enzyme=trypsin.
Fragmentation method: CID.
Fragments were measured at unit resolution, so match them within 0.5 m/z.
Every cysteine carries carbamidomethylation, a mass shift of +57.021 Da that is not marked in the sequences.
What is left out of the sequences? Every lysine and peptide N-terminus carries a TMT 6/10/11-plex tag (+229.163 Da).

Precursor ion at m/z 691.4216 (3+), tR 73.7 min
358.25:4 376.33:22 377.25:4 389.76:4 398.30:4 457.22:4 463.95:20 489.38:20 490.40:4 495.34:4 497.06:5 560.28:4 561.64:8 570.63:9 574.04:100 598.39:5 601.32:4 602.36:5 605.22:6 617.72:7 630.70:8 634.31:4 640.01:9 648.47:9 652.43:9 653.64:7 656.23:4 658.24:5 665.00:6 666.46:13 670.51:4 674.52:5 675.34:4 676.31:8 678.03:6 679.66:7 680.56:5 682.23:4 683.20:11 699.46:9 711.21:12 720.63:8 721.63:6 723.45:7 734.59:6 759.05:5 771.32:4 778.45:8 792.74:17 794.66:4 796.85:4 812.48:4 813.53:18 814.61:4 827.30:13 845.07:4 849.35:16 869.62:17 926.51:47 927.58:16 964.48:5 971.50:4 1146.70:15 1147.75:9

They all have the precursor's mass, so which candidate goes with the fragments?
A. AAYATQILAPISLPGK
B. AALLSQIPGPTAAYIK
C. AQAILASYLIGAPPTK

(B)

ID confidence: 0.99
Peak labels: 574.04: y9^2 | 926.51: b7 | 376.33: y1 | 463.95: b7^2 | 489.38: y2 | 813.53: b6 | 792.74: b14^2 | 927.58: b7+i | 849.35: b15^2 | 1146.70: y9 | 666.46: b12-H2O^2 | 711.21: b13^2 | 1147.75: y9+i | 652.43: y3 | 640.01: b11^2 | 630.70: y10^2 | 723.45: y4 | 598.39: b4 | 490.40: y2+i | 814.61: b6+i | 377.25: y1+i | 358.25: y1-H2O